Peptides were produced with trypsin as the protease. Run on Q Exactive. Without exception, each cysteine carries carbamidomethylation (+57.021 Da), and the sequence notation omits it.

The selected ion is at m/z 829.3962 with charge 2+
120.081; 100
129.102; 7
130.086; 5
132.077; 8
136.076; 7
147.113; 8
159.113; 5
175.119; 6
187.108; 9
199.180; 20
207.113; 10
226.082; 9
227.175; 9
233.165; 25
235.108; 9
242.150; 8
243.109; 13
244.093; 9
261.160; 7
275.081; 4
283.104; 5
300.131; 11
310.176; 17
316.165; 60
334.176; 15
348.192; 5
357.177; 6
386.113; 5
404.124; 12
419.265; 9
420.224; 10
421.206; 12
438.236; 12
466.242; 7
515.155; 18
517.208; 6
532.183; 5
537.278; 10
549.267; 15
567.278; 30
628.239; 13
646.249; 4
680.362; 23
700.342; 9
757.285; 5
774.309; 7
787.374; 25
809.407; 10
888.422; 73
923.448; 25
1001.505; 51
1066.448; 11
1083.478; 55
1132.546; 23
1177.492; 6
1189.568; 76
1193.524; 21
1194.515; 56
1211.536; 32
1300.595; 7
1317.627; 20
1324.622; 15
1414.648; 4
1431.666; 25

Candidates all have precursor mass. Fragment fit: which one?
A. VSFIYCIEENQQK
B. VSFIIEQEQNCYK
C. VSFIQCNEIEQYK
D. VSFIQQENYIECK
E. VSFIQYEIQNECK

Select C (VSFIQCNEIEQYK). Number of matched b and y ions: 5 for A, 6 for B, 12 for C, 7 for D and 6 for E.

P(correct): 99%
What each peak is: 147.11 -> y(1) | 310.18 -> y(2) | 438.24 -> y(3) | 567.28 -> y(4) | 680.36 -> y(5) | 809.41 -> y(6) | 923.45 -> y(7) | 1083.48 -> y(8) | 1211.54 -> y(9) | 1324.62 -> y(10) | 187.11 -> b(2) | 334.18 -> b(3) | 129.10 -> y(1)-H2O | 130.09 -> y(1)-NH3 | 420.22 -> y(3)-H2O | 421.21 -> y(3)-NH3 | 549.27 -> y(4)-H2O | 1066.45 -> y(8)-NH3 | 1193.52 -> y(9)-H2O | 1194.52 -> y(9)-NH3 | 316.17 -> b(3)-H2O | 159.11 -> a(2) | 207.11 -> internal SF-CO | 226.08 -> internal NE-H2O | 233.17 -> internal FI-CO | 235.11 -> internal SF | 242.15 -> internal IQ | 244.09 -> internal NE | 261.16 -> internal FI | 275.08 -> internal CN | 348.19 -> internal SFI | 357.18 -> internal NEI | 386.11 -> internal CNE-H2O | 404.12 -> internal CNE | 517.21 -> internal CNEI | 532.18 -> internal QCNE | 120.08 -> immonium F | 136.08 -> immonium Y